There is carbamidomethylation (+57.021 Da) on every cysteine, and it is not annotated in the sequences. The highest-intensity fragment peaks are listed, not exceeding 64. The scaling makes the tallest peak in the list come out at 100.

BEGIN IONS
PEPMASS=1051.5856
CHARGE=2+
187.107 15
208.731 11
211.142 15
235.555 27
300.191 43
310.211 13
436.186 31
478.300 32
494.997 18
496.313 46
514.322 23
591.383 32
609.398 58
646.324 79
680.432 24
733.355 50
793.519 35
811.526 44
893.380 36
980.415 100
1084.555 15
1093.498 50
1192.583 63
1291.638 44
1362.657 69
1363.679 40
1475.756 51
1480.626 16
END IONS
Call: SVLLTLIAVVLSCSPICEK - 99%
Chemical formula: C93H164N22O28S2
Cleavages seen: 11 of 18
Taxon: Homo sapiens
Measured neutral mass: 2101.157 Da
Peak identities: y3 436.19 | y5 646.32 | y6 733.36 | y7 893.38 | y8 980.42 | y9 1093.50 | y11 1291.64 | y13 1475.76 | b2 187.11 | b3 300.19 | b5 514.32 | b8 811.53 | b5-H2O 496.31 | b6-H2O 609.40 | b8-H2O 793.52 | internal PI 211.14

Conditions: The analysed material came from Homo sapiens. Instrument for these spectra: Q Exactive.